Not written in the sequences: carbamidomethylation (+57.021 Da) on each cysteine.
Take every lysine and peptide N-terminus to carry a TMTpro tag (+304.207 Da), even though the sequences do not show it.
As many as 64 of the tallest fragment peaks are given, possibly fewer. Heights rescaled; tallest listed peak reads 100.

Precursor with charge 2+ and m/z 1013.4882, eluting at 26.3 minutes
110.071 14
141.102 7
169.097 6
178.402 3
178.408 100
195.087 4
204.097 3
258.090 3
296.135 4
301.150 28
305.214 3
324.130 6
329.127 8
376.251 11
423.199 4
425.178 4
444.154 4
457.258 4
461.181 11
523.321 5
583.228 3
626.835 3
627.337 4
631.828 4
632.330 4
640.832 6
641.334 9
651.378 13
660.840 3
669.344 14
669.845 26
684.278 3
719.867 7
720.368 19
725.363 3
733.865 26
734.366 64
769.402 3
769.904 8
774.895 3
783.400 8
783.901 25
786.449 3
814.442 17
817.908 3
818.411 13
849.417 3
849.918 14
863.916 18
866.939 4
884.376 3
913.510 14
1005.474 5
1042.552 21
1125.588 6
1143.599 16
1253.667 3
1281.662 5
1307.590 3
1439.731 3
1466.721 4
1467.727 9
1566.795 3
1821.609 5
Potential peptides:
  AFQYVETHGEVCPAN [99%]
Cleavages seen: 13 of 14 | Protein: Thioredoxin-dependent peroxide reductase, mitochondrial (PRDX3, P30048) | Neutral mass: 2024.962 Da | Cleavage: one end was not made by the enzyme | Residues the ladder does not order: A14-N15
Fragment assignments: 204.097 = y2, 301.150 = y3, 461.181 = y4, 376.251 = b1, 523.321 = b2, 651.378 = b3, 814.442 = b4, 913.510 = b5, 1042.552 = b6, 1143.599 = b7, 640.832 = b8(2+), 669.344 = b9(2+), 1466.721 = b10, 733.865 = b10(2+), 783.400 = b11(2+), 444.154 = y4-NH3, 1125.588 = b7-H2O, 631.828 = b8-H2O(2+), 786.449 = a4, 296.135 = internal THG, 324.130 = internal HGE, 329.127 = internal CPA, 423.199 = internal HGEV, 425.178 = internal ETHG, 110.071 = H immonium, 305.214 = tag ion, 632.330 = b8-H2O(2+)+i

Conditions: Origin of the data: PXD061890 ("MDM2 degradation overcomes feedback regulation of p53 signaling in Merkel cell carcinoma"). Sample: Homo sapiens. The proteins were cleaved with trypsin. Note that the data were acquired on Orbitrap Fusion Lumos with HCD fragmentation.